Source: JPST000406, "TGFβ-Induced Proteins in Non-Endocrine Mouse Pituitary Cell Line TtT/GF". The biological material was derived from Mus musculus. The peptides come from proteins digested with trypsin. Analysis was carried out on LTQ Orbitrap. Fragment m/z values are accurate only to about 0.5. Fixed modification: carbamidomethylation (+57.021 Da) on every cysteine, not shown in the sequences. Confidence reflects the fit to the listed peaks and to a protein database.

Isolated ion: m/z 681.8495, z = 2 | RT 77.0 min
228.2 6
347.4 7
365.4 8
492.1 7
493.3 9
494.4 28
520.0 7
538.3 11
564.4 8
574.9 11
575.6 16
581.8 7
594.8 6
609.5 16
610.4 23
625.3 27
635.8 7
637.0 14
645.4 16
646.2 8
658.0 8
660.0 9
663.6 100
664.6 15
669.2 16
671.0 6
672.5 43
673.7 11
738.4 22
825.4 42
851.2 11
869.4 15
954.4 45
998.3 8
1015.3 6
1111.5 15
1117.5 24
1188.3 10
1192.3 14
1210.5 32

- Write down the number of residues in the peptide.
  Number of residues: 12.

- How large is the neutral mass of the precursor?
  A neutral mass of 1361.684 Da follows from (m/z − 1.00728) × 2.

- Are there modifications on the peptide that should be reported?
  Yes, report a heavy SILAC label on K12.

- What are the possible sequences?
  SSAYESLMEIVK[Label:13C(6)] (99%)

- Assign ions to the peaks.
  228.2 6 b3-H2O
347.4 7 y3-H2O
365.4 8 y3
492.1 7 unassigned
493.3 9 unassigned
494.4 28 y4
520.0 7 b5-H2O
538.3 11 b5
564.4 8 unassigned
574.9 11 unassigned
575.6 16 unassigned
581.8 7 unassigned
594.8 6 y10^2+
609.5 16 unassigned
610.4 23 unassigned
625.3 27 y5
635.8 7 unassigned
637.0 14 unassigned
645.4 16 unassigned
646.2 8 unassigned
658.0 8 unassigned
660.0 9 unassigned
663.6 100 unassigned
664.6 15 unassigned
669.2 16 unassigned
671.0 6 unassigned
672.5 43 precursor-H2O^2+
673.7 11 unassigned
738.4 22 y6 or b7
825.4 42 y7
851.2 11 b8-H2O
869.4 15 b8
954.4 45 y8
998.3 8 b9
1015.3 6 unassigned
1111.5 15 b10
1117.5 24 y9
1188.3 10 unassigned
1192.3 14 b11-H2O
1210.5 32 b11

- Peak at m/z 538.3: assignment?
  m/z 538.3 is due to b5, that is, the first 5 residues (SSAYE), charge 1+.

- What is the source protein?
  Importin subunit beta-1 (Kpnb1, P70168), residues 526 to 537.

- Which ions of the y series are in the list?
  y3, y4, y5, y7, y8, y9 and y10.